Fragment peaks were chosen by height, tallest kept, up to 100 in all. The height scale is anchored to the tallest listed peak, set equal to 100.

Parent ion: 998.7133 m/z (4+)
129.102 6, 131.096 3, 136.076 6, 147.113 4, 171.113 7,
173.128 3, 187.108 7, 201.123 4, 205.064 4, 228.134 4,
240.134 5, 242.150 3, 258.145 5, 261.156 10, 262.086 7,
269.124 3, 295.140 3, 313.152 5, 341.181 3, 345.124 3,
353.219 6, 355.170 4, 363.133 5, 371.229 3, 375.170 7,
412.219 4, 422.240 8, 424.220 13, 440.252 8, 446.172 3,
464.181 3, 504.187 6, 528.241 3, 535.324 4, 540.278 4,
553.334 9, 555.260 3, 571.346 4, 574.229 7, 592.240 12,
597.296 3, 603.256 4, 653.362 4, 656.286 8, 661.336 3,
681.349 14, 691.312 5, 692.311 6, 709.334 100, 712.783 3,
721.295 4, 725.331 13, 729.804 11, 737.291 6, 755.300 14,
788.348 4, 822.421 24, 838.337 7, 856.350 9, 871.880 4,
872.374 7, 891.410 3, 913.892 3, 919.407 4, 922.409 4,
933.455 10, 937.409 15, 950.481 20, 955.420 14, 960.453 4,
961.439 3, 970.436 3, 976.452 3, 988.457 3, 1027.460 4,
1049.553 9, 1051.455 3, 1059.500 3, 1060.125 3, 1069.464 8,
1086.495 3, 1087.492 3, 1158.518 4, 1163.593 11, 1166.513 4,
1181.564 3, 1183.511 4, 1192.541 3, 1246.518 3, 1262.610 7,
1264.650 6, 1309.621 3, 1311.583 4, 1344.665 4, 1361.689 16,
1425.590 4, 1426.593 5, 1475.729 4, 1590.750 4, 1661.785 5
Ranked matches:
#1 M[Oxidation]GGTTQYTVNNQM[Oxidation]VNATLM[Oxidation]NIADNPTNVQLPGMYNK (firm)
Modified residues: oxidation on M1, oxidation on M13 and oxidation on M19; Monoisotopic mass: 3990.8220 Da; Precursor error: +0.5 ppm; Protein match: Ribulose bisphosphate carboxylase/oxygenase activase, chloroplastic (RCA, P10896); Protein positions: 237-272; Protein's organism: Arabidopsis thaliana; Precursor neutral mass: 3990.824 Da; Residues the ladder does not order: M1-G2, Q12-I21, P31-G32
Fragment assignments:
m/z 129.10: y1-H2O
m/z 136.08: Y immonium
m/z 147.11: y1
m/z 173.13: int. TV-CO
m/z 201.12: int. TV
m/z 205.06: b2
m/z 228.13: int. NI
m/z 242.15: int. QL
m/z 261.16: y2
m/z 262.09: b3
m/z 295.14: int. NPT-H2O
m/z 313.15: int. NPT
m/z 345.12: b4-H2O
m/z 355.17: y6^2
m/z 363.13: b4
m/z 375.17: int. QM[Oxidation]V
m/z 412.22: int. PTNV
m/z 424.22: y3
m/z 446.17: b5-H2O
m/z 464.18: b5
m/z 504.19: int. NNQM[Oxidation]
m/z 528.24: b6-CH4SO
m/z 540.28: int. PTNVQ
m/z 555.26: y4
m/z 574.23: b6-H2O
m/z 592.24: b6
m/z 653.36: int. PTNVQL
m/z 681.35: y12^2
m/z 691.31: b7-CH4SO
m/z 692.31: y6-NH3
m/z 709.33: y6
m/z 737.29: b7-H2O
m/z 755.30: b7
m/z 822.42: y7
m/z 838.34: b8-H2O
m/z 856.35: b8
m/z 891.41: b9-CH4SO
m/z 933.46: y8-NH3
m/z 937.41: b9-H2O
m/z 950.48: y8
m/z 955.42: b9
m/z 1049.55: y9
m/z 1051.46: b10-H2O
m/z 1069.46: b10
m/z 1163.59: y10
m/z 1183.51: b11
m/z 1264.65: y11
m/z 1344.67: y12-NH3
m/z 1361.69: y12
m/z 1475.73: y13
m/z 1590.75: y14
m/z 1661.79: y15

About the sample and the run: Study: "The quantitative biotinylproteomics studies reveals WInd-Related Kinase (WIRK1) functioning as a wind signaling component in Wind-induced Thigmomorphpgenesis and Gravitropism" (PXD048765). The sample analysed here came from Arabidopsis thaliana. Aerial tissue urea extraction, streptavidin enrichment of biotinylproteins, SDS-PAGE in-gel trypsin digestion, streptavidin enrichment of biotinylpeptides, C18 nanoLC, Orbitrap Fusion Lumos, HCD, data-dependent acquisition. The instrument was Orbitrap Fusion Lumos.